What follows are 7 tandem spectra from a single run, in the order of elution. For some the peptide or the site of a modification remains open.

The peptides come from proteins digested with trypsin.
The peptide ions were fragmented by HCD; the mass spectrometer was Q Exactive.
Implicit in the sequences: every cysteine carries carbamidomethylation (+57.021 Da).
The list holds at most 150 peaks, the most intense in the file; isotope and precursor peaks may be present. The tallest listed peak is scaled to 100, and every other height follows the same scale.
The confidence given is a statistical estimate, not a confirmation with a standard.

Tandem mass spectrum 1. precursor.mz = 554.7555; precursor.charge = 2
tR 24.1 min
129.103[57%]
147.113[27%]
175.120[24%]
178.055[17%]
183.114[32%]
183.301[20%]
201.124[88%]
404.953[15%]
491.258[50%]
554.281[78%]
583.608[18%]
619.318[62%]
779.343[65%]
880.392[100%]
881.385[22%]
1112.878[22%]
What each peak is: 175.120: y1 +R | 491.258: y4 +SQT | 619.318: y5 +Q | 779.343: y6 +C | 880.392: y7 +T | 201.124: a2
What it could be:
* EVTCQSQTR (confidence 98%)

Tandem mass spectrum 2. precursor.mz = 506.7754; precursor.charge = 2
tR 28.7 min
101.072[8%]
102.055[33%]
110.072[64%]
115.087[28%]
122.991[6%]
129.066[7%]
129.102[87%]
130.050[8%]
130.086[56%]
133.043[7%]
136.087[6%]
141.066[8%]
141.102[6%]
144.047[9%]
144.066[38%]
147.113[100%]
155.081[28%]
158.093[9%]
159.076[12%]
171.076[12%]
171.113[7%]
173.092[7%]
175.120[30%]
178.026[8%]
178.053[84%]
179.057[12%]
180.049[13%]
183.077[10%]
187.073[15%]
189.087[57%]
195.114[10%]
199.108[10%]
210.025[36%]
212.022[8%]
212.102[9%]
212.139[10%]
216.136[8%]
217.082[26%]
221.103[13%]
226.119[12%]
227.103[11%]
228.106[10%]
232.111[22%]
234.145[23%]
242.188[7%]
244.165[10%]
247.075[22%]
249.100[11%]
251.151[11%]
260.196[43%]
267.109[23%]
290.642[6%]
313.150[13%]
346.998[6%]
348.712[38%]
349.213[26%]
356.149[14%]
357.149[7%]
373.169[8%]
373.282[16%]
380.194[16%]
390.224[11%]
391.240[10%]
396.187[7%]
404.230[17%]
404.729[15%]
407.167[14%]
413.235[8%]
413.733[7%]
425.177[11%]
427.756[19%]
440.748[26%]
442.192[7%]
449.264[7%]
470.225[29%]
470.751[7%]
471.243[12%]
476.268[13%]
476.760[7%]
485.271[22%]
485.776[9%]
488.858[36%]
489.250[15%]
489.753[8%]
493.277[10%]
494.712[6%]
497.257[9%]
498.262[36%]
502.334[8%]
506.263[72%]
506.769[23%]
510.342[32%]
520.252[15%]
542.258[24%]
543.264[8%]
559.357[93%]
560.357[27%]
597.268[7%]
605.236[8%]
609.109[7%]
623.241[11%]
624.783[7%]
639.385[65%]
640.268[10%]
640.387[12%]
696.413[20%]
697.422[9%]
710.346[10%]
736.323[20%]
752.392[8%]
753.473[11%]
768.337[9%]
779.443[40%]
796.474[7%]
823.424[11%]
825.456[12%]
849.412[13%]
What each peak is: no ion series assigned
What it could be: no peptide assigned

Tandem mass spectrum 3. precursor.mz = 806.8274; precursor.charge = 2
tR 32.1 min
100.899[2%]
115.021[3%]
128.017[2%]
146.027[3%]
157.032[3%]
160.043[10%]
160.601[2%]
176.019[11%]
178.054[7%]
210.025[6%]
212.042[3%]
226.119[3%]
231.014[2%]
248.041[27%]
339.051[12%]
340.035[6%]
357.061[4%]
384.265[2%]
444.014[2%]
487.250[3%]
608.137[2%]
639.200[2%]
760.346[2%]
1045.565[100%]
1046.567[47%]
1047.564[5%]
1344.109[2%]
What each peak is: no ion series assigned
What it could be: none found

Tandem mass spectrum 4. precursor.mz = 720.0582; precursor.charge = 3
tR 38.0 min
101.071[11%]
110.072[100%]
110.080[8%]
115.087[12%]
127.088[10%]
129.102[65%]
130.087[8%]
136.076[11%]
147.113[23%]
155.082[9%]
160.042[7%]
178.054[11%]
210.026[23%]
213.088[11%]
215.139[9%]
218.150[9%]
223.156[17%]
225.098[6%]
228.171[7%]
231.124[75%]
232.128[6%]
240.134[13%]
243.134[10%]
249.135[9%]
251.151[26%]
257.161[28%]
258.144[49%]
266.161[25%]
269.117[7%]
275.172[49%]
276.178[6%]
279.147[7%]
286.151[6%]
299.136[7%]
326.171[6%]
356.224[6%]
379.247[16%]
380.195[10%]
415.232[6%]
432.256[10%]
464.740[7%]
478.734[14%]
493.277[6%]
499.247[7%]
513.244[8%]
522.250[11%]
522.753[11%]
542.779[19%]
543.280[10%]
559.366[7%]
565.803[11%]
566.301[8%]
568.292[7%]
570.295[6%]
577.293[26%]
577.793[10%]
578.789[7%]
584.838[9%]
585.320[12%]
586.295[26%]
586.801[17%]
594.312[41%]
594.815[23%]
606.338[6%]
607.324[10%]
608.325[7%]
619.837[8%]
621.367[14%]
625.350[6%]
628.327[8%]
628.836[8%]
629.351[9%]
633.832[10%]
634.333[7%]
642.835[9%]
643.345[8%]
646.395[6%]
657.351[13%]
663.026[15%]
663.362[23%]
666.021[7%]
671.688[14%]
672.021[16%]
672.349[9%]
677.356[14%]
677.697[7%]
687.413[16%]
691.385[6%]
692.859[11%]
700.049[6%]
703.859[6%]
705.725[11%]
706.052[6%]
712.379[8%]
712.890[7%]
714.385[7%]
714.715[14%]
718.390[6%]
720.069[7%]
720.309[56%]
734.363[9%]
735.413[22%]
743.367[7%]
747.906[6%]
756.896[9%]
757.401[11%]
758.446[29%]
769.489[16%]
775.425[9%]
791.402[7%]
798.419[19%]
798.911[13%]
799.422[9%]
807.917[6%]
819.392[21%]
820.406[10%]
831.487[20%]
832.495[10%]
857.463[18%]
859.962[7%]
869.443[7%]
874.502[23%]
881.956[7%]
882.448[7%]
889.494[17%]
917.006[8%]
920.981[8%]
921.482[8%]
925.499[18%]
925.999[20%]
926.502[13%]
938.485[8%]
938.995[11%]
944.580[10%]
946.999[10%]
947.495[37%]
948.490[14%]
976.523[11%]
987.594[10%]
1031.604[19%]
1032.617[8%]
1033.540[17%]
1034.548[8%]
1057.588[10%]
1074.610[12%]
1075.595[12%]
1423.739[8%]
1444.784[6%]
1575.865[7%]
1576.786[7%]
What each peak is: no ion series assigned
What it could be: no peptide assigned

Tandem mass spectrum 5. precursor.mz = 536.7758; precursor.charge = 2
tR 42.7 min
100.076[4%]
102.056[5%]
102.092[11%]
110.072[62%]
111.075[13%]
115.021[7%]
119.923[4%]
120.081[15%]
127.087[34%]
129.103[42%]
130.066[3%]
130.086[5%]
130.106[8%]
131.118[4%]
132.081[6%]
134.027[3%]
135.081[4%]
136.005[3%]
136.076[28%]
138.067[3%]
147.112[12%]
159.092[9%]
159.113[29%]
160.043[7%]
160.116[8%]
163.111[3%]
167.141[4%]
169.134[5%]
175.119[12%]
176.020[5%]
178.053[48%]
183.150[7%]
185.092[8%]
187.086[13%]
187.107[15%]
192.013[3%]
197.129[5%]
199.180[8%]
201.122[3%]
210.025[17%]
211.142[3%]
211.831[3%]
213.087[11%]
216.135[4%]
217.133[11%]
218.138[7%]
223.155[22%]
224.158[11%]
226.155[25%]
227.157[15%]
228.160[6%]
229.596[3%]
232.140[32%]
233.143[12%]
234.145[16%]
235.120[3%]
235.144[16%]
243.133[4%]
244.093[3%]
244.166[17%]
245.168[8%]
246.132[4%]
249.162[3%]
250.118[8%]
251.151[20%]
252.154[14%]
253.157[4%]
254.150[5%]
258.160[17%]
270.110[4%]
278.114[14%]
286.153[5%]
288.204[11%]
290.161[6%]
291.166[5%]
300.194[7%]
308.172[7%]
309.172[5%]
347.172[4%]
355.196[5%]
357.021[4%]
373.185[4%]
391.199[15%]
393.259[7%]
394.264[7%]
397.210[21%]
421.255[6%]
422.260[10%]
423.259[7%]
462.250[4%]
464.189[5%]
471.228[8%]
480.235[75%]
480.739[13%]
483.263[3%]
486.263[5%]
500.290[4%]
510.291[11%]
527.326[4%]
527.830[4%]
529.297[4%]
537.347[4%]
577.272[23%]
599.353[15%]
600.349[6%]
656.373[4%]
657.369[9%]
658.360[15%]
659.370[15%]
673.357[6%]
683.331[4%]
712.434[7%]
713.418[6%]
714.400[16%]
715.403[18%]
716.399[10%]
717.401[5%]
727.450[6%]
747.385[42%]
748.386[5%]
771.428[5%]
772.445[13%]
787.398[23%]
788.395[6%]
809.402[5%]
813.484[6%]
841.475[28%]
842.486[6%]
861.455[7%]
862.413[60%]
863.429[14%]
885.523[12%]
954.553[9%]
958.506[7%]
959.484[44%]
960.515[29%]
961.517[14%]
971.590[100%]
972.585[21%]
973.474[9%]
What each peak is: 147.112: y1 +K | 234.145: y2 +S | 397.210: y3 +Y | 510.291: y4 +I | 673.357: y5 +Y | 787.398: y6 +N | 973.474: y7 +W | 286.153: b2 +VW | 129.103: y1-H2O | 130.086: y1-NH3 | 216.135: y2-H2O | 258.160: a2 | 136.076: imm(Y) | 159.092: imm(W) | 130.106: y1-H2O M+1 | 788.395: y6 M+1
What it could be:
* VWNYIYSK (confidence 90%)

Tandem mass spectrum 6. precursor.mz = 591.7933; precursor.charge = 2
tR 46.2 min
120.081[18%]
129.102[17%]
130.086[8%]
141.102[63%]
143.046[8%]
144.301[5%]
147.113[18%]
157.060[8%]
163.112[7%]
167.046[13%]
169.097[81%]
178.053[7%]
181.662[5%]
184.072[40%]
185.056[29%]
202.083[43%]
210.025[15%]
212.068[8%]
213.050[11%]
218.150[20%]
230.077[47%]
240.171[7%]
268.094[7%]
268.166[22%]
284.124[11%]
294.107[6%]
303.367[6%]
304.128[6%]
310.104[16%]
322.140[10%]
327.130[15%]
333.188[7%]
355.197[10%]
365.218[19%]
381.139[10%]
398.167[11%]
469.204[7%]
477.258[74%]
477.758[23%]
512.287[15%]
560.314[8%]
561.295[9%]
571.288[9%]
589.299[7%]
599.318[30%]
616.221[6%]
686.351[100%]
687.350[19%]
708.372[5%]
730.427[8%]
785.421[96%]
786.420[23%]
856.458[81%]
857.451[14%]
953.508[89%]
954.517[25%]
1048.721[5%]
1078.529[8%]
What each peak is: no ion series assigned
What it could be: no peptide assigned

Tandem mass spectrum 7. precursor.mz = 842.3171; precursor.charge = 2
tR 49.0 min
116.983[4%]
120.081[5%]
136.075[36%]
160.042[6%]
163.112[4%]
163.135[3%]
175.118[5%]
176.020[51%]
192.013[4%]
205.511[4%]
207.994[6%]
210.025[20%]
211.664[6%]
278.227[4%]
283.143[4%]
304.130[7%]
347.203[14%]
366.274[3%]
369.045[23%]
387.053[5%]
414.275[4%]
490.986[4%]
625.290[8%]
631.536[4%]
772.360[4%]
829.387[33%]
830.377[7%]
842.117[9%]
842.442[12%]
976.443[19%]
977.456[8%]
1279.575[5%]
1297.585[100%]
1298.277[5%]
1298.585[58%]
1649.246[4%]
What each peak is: no ion series assigned
What it could be: unassigned